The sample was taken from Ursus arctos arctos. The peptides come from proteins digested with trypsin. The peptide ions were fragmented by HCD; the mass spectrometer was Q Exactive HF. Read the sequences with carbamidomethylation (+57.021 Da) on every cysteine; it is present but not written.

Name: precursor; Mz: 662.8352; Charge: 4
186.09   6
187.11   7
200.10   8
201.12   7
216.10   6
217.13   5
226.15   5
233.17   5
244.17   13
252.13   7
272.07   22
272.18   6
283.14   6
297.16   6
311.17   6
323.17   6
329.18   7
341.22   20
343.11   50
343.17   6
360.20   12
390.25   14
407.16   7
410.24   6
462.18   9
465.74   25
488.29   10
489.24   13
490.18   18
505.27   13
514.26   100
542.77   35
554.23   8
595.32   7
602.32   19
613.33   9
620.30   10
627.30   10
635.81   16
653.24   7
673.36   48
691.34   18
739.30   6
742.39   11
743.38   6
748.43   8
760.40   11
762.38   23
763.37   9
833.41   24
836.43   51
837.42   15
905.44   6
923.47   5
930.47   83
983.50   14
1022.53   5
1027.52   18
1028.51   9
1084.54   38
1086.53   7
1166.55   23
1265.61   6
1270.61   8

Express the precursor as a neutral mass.
2647.312 Da, the result of (m/z minus 1.00728) times 4.

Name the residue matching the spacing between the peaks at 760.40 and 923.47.
The match is tyrosine (Y): gap 163.07, residue mass 163.06.

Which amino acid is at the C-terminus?
Arginine, i.e. R.

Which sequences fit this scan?
1. VGGTLGQFYQDVLWGPPAAADDSKR (prob. 0.99)

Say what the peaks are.
514.26 y10^2+; 930.47 y9; 1084.54 y11; 542.77 y11^2+; 465.74 y9^2+; 833.41 y8; 762.38 y7; 1166.55 b11; 691.34 y6; 1027.52 y10; 635.81 y12^2+; 390.25 y3; 505.27 y4; 742.39 b8-H2O; 760.40 b8; 627.30 y12-NH3^2+; 620.30 y5; 613.33 b7; 554.23 int(FYQD); 1270.61 y12; 595.32 b7-H2O; 407.16 int(YQD); 252.13 int(GPP); 329.18 int(GGTL); 323.17 int(GPPA); 905.44 b9-H2O; 216.10 int(GGT); 743.38 b8-NH3; 186.09 int(GQ); 1265.61 b12; 410.24 b5-H2O; 297.16 b4-H2O; 311.17 int(PAAA); 923.47 b9

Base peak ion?
m/z 514.26 is identified as y10^2+, representing the last 10 residues (PPAAADDSKR), charge 2+.

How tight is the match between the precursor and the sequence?
The m/z should be 662.8330 in theory, so the error is +3.3 ppm.

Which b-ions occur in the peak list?
b7, b8, b9, b11 and b12.